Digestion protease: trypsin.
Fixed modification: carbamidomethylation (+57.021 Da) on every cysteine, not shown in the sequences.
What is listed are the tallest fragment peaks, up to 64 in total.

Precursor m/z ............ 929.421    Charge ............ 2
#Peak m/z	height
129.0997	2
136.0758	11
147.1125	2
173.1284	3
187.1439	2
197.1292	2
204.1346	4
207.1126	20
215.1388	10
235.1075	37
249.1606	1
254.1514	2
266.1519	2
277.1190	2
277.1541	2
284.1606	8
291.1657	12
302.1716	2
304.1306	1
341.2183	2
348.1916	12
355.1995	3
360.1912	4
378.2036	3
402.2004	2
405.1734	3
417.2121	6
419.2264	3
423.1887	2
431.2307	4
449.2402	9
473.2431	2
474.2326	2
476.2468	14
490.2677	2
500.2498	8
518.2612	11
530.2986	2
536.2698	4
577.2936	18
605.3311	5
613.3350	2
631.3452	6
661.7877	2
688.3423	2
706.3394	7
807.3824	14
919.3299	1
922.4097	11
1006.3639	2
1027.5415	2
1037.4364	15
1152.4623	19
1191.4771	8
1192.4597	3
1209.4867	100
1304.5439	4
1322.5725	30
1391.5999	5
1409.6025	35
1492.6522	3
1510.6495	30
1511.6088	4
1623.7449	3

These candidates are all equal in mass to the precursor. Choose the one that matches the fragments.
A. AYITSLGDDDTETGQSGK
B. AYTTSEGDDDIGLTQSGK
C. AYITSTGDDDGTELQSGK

It is A, AYITSLGDDDTETGQSGK.

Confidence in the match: very strong
Fragment assignments: 1209.4867 y12, 235.1075 b2, 1409.6025 y14, 1510.6495 y15, 1322.5725 y13, 207.1126 a2, 1152.4623 y11, 577.2936 y6, 1037.4364 y10, 476.2468 y5, 807.3824 y8, 348.1916 b3, 291.1657 y3, 518.2612 b5-H2O, 136.0758 Imm-Y, 922.4097 y9, 215.1388 internal IT, 449.2402 b4, 1191.4771 y12-H2O, 284.1606 internal ITS-H2O, 706.3394 y7, 631.3452 b6-H2O, 1391.5999 y14-H2O, 204.1346 y2, 536.2698 b5, 431.2307 b4-H2O, 360.1912 internal YIT-H2O, 1623.7449 y16, 378.2036 internal YIT, 1192.4597 y12-NH3, 1492.6522 y15-H2O, 419.2264 y4, 187.1439 internal IT-CO, 402.2004 y4-NH3, 147.1125 y1, 197.1292 internal IT-H2O, 302.1716 internal ITS, 277.1541 internal YI, 661.7877 y13(2+), 249.1606 internal YI-CO